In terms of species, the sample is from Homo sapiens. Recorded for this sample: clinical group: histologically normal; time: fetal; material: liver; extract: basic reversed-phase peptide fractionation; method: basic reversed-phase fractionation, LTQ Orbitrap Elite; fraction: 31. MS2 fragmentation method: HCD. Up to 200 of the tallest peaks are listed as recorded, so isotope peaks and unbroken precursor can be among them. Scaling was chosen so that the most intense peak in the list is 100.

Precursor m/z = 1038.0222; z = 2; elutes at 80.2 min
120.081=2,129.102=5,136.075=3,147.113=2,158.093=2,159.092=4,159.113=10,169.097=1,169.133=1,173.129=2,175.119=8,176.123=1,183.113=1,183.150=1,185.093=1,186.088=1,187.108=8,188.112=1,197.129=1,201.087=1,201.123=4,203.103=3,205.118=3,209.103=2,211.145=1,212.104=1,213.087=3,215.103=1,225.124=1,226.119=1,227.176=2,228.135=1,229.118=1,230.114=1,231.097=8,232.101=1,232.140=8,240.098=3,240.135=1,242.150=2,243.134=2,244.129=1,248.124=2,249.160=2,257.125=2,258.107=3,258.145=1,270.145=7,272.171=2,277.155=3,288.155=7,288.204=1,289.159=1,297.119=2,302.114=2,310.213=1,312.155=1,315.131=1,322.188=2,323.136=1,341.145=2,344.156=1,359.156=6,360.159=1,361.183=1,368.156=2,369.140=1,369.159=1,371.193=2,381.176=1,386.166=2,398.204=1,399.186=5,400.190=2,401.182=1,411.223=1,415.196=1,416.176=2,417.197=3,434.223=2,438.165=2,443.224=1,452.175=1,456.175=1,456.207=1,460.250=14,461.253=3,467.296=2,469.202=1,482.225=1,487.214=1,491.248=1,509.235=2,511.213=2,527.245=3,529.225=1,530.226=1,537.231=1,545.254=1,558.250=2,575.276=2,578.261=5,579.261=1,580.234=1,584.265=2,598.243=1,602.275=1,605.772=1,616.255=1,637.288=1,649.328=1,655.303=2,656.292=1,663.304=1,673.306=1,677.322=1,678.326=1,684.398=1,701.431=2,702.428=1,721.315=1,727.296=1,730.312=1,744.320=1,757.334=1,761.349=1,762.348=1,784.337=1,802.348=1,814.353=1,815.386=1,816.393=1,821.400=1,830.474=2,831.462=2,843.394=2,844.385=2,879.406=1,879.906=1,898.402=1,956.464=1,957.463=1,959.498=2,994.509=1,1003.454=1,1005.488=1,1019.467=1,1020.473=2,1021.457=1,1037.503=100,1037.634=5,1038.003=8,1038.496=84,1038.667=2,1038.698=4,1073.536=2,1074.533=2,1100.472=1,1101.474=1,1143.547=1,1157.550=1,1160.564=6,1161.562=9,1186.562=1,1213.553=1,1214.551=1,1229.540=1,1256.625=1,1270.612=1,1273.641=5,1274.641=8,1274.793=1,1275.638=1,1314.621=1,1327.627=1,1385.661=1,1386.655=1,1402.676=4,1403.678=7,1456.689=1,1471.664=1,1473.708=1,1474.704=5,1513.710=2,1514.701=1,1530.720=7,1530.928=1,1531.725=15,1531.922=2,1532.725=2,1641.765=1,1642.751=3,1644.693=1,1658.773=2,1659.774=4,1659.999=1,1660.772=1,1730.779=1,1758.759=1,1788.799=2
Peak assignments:
ion	m/z
y2 +SV	205.118
y6	701.431
y7 +E	830.474
y18²⁺	994.509
b2 +SV	187.108
b3 +T	288.155
b4 +E	417.197
b5 +Q	545.254
b6 +G	602.275
b7 +A	673.306
b8 +E	802.348
b14	1530.720
b16²⁺ +NL	879.406
y6-NH3	684.398
y10-NH3	1143.547
y15-NH3²⁺	821.400
b2-H2O	169.097
b3-H2O	270.145
b4-H2O	399.186
b5-H2O	527.245
b6-H2O	584.265
b7-H2O	655.303
b7-NH3	656.292
b8-H2O	784.337
b9-NH3	898.402
b14-NH3²⁺	757.334
b15-NH3²⁺	814.353
a2	159.113
int(GAE-H2O)	240.098
int(QGA)	257.125
int(GAE)	258.107
int(EQG-H2O)	297.119
int(EQG)	315.131
int(TEQ-H2O)	341.145
int(TEQ)	359.156
int(GAEL)	371.193
int(EQGA)	386.166
int(ERN)	400.190
int(EER)	415.196
int(TEQG)	416.176
b2 iso1	188.112
b3 iso1	289.159
int(TEQ) iso1	360.159
b16²⁺ iso1	879.906
Best candidate: SVTEQGAELSNEERNLLSV
Conf.: almost certain
Modified residues: none
Error: +5.8 ppm
Cleavages seen: 13 of 18
Protein: 14-3-3 protein zeta/delta (YWHAZ, P63104)
Residues: 28-46
Protein's organism: Homo sapiens
Observed mass: 2074.030 Da